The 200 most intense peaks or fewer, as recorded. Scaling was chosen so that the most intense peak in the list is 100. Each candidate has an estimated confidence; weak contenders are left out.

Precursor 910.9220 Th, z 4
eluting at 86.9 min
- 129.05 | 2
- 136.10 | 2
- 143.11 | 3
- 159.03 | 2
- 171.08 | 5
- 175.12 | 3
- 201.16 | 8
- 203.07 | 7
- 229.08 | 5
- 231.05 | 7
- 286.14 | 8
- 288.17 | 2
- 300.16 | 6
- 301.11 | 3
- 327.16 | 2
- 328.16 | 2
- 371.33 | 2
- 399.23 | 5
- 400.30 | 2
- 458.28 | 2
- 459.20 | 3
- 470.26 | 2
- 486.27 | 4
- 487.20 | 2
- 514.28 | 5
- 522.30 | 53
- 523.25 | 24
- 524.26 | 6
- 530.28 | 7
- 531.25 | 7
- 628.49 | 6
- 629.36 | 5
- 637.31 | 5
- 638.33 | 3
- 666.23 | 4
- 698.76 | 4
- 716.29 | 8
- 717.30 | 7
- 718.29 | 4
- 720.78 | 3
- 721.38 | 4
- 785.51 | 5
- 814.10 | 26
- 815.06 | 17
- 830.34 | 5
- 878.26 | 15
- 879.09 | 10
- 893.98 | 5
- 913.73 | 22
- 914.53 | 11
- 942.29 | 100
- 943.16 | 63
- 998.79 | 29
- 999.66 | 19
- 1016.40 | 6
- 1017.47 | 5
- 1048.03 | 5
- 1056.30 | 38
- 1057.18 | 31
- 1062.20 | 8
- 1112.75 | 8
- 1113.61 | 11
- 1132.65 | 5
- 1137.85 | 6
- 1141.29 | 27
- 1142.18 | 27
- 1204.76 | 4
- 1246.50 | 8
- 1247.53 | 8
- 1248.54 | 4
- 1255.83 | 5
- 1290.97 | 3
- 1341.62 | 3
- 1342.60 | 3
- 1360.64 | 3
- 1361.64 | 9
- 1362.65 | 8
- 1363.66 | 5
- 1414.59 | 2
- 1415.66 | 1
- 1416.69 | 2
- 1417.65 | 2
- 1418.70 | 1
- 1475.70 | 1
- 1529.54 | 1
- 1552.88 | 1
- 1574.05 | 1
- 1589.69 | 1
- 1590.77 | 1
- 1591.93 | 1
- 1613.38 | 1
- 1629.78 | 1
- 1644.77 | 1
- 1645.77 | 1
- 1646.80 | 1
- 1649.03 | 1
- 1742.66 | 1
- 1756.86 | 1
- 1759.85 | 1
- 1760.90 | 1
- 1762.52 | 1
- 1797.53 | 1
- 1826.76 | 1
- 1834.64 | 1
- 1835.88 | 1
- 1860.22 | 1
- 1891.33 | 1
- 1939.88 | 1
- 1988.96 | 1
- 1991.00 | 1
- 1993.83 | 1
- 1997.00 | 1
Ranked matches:
#1 TEPMAWNETADLGLDIGAQ[Deamidated]GEALGYRQDDPSYR, probability 30%
#2 TEPMAWNETADLGLDIGAQGEALGYRQ[Deamidated]DDPSYR, probability 30%
#3 TEPMAWNETADLGLDIGAQGEALGYRQDDPSYR with an M+1 precursor, probability 30%
Protein's organism: Mus musculus; Precursor neutral mass: 3639.659 Da
Fragment annotation (top candidate): 942.29: y(17)++, 522.30: y(4), 1056.30: y(19)++, 998.79: y(18)++ or b(19)-H2O++, 1141.29: y(21)++, 814.10: y(14)++, 523.25: y(4) 13C, 913.73: y(16)++, 878.26: y(15)++, 1246.50: b(11), 1247.53: b(11) 13C, 716.29: b(6), 231.05: b(2), 530.28: b(5), 203.07: a(2), 300.16: a(3), 1132.65: y(21)-H2O++, 1255.83: y(23)++, 637.31: y(5), 785.51: y(13)++, 830.34: b(7), 1290.97: y(24)++, 175.12: y(1), 459.20: b(4), 328.16: b(3), 1416.69: b(13), 159.03: W immonium, 1417.65: b(13) 13C

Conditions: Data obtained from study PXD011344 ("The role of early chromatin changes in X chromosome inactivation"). Sample organism: Mus musculus. Sample conditions: strain: TX1072 female embryonic stem cell line or derived clone; material: embryonic stem cell nuclear extract; extract: anti-FLAG immunoprecipitation, on-bead digest. The peptides result from digestion with trypsin. How were the spectra acquired? On Orbitrap Fusion, using HCD. Fragment masses are of low resolution, good to about 0.5 m/z.